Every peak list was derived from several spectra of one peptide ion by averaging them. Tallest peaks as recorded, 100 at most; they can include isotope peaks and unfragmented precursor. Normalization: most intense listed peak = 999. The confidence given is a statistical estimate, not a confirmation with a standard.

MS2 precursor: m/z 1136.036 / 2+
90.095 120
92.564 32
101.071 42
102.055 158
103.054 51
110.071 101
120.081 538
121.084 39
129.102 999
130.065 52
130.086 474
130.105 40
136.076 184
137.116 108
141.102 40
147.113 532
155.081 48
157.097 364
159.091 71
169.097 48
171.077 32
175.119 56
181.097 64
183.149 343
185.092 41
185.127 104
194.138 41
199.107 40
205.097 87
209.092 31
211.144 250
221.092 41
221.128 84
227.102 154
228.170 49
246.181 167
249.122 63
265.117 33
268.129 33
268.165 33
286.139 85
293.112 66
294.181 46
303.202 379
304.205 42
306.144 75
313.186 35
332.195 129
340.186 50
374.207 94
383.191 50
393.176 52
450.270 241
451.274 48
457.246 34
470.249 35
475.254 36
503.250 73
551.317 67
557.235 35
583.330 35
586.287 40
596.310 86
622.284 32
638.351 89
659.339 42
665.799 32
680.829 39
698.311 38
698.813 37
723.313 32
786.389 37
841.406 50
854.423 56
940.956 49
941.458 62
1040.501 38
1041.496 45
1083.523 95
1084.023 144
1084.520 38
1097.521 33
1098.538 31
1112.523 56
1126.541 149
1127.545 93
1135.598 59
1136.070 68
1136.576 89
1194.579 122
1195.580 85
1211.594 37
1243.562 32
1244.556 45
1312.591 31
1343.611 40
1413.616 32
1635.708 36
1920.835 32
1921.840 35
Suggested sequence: GVEPIYETM[+57.0215]PGWSESTFGVK (0.95)
Molecular formula: C103H151N23O33S; Theoretical neutral mass: 2270.0565 Da; From protein: Adenylosuccinate synthetase (purA, P0A7D4); Protein's organism: Escherichia coli
Peak labels:
- imm(E), 102.055
- imm(F), 120.081
- imm(F) isotope, 121.084
- a2+, 129.102
- y1-NH3+, 130.086
- a2+ isotope, 130.105
- imm(Y), 136.076
- y1+, 147.113
- internal-PG, 155.081
- b2+, 157.097
- imm(W), 159.091
- internal-PI-CO, 183.149
- internal-EP-CO, 199.107
- internal-FG, 205.097
- internal-EP-H2O, 209.092
- internal-PI, 211.144
- internal-TF-CO, 221.128
- internal-EP, 227.102
- y2-H2O+, 228.170
- y2+, 246.181
- internal-TF, 249.122
- internal-YE-CO, 265.117
- b3-H2O+, 268.129
- b3+, 286.139
- internal-YE, 293.112
- y3+, 303.202
- y3+ isotope, 304.205
- internal-TFG, 306.144
- internal-EPI, 340.186
- internal-PIY, 374.207
- b4+, 383.191
- internal-STFG, 393.176
- y4+, 450.270
- y4+ isotope, 451.274
- internal-EPIY, 503.250
- y5+, 551.317
- internal-PGWSE, 557.235
- y6+, 638.351
- b6+, 659.339
- y8+, 854.423
- y9+, 1040.501
- y9+ isotope, 1041.496
- y10+, 1097.521
- y10+ isotope, 1098.538
- y11+, 1194.579
- y11+ isotope, 1195.580

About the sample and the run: The material is from Escherichia coli. Fragmentation mode: HCD.